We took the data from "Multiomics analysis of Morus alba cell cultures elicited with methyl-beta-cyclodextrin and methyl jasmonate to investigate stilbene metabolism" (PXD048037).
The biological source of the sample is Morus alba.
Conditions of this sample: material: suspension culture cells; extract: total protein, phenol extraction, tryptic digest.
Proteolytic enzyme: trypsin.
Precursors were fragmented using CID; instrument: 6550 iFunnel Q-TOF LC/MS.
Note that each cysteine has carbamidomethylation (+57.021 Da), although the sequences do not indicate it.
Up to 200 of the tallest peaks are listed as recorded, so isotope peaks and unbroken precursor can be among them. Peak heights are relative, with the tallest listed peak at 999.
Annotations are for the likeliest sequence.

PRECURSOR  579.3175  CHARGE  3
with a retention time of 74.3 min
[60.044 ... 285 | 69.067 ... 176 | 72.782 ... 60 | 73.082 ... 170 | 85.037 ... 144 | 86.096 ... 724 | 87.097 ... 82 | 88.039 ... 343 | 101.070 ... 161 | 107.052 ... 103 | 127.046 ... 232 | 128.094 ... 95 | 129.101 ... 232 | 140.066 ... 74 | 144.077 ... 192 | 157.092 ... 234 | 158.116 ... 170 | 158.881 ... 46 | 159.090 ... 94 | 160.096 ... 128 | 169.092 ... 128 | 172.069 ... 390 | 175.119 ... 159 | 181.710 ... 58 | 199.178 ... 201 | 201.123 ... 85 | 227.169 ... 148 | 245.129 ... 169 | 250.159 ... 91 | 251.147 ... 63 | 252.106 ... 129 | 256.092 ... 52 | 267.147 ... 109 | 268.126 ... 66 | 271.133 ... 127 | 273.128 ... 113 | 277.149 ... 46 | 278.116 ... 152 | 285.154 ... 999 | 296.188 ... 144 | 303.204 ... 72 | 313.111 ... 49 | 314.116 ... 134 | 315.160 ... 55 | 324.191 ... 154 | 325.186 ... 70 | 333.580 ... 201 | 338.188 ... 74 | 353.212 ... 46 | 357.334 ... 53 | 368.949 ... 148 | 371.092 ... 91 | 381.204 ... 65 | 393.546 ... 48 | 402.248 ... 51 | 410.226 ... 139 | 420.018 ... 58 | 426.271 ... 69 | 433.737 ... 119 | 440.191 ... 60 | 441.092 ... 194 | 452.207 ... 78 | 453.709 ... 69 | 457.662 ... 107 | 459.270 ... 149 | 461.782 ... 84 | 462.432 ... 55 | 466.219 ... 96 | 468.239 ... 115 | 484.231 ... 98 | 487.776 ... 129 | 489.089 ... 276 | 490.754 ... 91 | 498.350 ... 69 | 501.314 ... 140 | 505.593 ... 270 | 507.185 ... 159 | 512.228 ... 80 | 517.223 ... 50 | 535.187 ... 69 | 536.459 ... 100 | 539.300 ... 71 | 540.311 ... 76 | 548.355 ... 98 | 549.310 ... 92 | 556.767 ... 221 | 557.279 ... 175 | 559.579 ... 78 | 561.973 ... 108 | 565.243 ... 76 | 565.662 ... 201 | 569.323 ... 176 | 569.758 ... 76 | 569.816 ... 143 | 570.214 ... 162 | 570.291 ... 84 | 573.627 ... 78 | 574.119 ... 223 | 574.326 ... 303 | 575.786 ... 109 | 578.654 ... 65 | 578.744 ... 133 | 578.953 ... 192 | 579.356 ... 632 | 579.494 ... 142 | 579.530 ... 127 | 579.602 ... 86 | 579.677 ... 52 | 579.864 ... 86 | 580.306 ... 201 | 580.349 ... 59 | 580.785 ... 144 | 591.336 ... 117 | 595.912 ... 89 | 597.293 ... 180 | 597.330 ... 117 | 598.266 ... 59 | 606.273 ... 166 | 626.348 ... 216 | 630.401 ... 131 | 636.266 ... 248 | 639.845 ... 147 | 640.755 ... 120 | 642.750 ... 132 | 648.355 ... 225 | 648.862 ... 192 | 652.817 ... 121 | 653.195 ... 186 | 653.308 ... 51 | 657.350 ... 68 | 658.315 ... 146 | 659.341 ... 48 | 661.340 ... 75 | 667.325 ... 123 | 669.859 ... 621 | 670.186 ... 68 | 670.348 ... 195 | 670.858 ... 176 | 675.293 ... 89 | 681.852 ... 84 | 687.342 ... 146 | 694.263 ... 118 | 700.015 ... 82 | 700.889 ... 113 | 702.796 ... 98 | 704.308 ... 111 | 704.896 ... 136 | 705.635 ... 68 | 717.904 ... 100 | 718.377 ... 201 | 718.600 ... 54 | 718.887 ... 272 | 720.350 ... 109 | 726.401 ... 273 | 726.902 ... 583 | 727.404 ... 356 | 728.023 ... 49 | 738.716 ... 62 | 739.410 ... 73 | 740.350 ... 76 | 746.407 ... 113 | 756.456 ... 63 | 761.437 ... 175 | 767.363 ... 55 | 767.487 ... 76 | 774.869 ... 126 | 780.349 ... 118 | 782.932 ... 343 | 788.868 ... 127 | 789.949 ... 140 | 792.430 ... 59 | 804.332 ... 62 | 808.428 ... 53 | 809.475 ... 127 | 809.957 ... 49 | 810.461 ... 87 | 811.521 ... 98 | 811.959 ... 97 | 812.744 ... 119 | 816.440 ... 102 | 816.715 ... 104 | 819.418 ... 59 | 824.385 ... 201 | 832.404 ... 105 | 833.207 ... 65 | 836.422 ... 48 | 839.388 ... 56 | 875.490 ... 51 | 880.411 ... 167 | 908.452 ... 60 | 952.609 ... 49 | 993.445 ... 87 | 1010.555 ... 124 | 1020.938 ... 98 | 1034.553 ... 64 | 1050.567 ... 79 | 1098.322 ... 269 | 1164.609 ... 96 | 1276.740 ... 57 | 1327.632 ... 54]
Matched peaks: y1 (175.119), y3 (402.248), y4 (501.314), y6 (809.475), y7++ (461.782), y10++ (626.348), y11++ (669.859), y12++ (726.401), b2 (172.069), b3 (285.154), y11-NH3++ (661.340), b3-H2O (267.147), b3-NH3 (268.126), b5-NH3 (468.239), b12-NH3++ (659.341), a2 (144.077), immonium S (60.044), immonium L/I (86.096)
Sequences that fit: {"NGLISAEELHK[Carbamyl]VLNR": "very likely, 85%"}
Precursor error: -4.0 ppm
Intensity explained: 17%
Cleavages seen: 9 of 14
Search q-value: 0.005
Source protein: Putative calcium-binding protein CML27 (L484_017382, W9R519)
Protein positions: 109-123
Observed mass: 1734.931 Da
Stretches of unproven order: N1-G2, A6-E8, H10-K11, L13-N14